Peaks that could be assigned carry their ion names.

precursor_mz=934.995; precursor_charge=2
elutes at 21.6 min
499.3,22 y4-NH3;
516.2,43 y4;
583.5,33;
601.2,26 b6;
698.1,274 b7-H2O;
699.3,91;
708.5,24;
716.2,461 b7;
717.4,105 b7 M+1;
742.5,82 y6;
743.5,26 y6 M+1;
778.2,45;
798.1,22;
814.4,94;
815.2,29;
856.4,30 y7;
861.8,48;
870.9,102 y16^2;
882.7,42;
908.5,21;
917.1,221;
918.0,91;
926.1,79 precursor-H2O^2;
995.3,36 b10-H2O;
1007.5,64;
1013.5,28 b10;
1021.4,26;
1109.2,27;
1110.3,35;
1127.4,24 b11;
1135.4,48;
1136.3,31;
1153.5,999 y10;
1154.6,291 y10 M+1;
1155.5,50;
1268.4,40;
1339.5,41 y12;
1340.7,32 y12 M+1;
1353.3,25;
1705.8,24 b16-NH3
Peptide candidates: {"EANSKADPSLNPEQLKK": "99%"}
Modifications: none
Formula: C79H133N23O29
Calculated monoisotopic mass: 1867.9640 Da
Bonds covered: 7 of 16
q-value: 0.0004
Protein: Protein kinase C and casein kinase substrate in neurons protein 2 (PACSIN2, Q9UNF0)
Residues: 173-189

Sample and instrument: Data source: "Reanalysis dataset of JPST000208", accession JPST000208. The sample material stems from Homo sapiens. Proteolytic enzyme: trypsin. Measurements were performed with LTQ Orbitrap Velos as the instrument. Fragment masses are of low resolution, good to about 0.5 m/z.